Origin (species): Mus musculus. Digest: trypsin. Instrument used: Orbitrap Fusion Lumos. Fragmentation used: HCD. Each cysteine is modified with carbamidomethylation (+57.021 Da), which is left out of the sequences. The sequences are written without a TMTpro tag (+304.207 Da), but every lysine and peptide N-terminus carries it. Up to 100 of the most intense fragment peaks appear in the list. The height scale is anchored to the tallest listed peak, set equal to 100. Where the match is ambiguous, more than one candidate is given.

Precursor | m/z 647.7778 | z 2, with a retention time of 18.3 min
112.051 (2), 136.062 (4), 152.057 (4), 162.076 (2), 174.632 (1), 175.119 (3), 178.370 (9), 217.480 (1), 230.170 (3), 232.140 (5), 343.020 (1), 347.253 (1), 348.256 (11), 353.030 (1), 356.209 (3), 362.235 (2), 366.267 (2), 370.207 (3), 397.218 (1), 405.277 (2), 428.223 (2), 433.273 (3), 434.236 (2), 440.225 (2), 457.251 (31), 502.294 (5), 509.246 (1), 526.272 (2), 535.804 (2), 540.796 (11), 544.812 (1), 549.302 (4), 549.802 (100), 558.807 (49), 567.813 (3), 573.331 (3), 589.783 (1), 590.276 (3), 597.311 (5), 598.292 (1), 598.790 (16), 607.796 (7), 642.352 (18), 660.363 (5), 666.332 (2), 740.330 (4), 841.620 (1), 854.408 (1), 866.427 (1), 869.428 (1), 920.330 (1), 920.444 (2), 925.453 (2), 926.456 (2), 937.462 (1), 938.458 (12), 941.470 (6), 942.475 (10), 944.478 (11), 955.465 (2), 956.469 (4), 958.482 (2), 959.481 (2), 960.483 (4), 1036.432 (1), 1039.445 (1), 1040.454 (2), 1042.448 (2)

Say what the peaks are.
{"y4": 457.251, "p-98^2": 598.790, "y2": 232.140, "b3-98": 502.294, "y6-98": 597.311, "b5-98": 740.330, "b2": 433.273, "y1": 175.119, "b4-98": 573.331, "a2": 405.277, "y4-17": 440.225, "b1": 362.235, "y5-98": 526.272}

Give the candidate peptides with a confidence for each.
GAS[+79.9663]AS[+79.9663]PQGR
Confidence in the match: confident, 99%

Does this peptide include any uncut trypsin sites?
None.

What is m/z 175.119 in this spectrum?
Peak m/z 175.119 -> y1: the last residue (R), charge 1+.

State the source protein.
Serine/arginine repetitive matrix protein 1 (Srrm1, Q52KI8), residues 721 to 729.

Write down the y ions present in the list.
y1, y2 and y4.